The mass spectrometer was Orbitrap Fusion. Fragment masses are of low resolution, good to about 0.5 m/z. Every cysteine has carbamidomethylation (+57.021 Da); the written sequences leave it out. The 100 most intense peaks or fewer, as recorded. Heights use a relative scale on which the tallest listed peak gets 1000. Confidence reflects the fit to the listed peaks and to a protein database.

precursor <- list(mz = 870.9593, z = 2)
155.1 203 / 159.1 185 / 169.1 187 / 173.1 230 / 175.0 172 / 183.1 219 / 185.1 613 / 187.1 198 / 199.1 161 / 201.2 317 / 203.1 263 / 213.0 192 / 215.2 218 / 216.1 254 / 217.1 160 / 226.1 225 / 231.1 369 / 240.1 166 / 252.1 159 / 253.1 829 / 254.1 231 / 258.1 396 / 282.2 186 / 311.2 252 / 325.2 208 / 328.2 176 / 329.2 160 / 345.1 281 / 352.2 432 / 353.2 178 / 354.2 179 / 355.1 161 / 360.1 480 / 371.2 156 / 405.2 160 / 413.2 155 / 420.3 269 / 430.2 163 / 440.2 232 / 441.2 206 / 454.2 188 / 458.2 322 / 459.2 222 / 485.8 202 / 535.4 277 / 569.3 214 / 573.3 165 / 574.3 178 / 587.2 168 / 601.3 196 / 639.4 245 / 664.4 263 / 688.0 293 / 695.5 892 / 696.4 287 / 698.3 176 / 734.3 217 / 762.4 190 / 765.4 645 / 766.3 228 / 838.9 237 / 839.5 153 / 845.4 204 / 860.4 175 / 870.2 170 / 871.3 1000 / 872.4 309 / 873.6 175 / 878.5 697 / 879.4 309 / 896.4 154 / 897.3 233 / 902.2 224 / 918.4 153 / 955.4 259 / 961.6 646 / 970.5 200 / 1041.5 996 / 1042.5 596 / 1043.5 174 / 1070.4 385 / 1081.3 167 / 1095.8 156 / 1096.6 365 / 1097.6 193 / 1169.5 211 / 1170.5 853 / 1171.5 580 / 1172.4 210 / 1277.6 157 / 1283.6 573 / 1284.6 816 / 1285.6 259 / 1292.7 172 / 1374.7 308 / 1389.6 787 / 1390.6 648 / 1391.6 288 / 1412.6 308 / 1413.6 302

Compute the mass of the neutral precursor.
It is 1739.904 Da, since (m/z − 1.00728) × 2 gives that value.

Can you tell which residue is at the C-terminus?
It is arginine (R).

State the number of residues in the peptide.
Length: 14 residues.

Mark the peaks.
185.1,y1 +R(+10)
420.3,y3 +VK(+8)
535.4,y4 +D
664.4,y5 +E
765.4,y6 +T
878.5,y7 +L
1041.5,y8 +Y
1170.5,y9 +E
1283.6,y10 +L
1412.6,y11 +E
201.2,b2 +LS
458.2,b4 +QE
860.4,y7-18
183.1,b2-18
311.2,b3-18
845.4,b7-18
173.1,a2
430.2,a4
440.2,b4-18 or y7^2
766.3,y6 iso1
879.4,y7 iso1
1042.5,y8 iso1
1171.5,y9 iso1
1413.6,y11 iso1

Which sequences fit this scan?
1) LSQELEYLTEDVK(+8)R(+10) (99%)